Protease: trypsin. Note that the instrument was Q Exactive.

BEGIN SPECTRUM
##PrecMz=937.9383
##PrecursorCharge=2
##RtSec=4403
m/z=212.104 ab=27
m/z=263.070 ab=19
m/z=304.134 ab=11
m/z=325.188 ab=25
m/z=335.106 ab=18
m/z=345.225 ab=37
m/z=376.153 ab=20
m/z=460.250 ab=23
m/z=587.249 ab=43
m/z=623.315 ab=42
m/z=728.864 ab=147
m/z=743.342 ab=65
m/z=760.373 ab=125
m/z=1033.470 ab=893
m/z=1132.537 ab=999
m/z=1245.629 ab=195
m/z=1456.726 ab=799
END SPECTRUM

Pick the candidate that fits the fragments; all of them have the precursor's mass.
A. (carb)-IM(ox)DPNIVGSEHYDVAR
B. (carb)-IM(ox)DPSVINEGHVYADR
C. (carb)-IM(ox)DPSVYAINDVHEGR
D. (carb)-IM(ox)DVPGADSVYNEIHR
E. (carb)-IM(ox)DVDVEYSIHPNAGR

Answer: A
How many b and y ions does each candidate match? 11 for A, 5 for B, 3 for C, 5 for D and 3 for E.

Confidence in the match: fairly high
Marked peaks: 345.225 (y3+); 460.250 (y4+); 623.315 (y5+); 760.373 (y6+); 1033.470 (y9+); 1132.537 (y10+); 1245.629 (y11+); 1456.726 (y13+); 728.864 (y13++); 304.134 (b2+); 743.342 (b6+); 212.104 (int(PN)); 263.070 (int(M(ox)D)); 325.188 (int(PNI))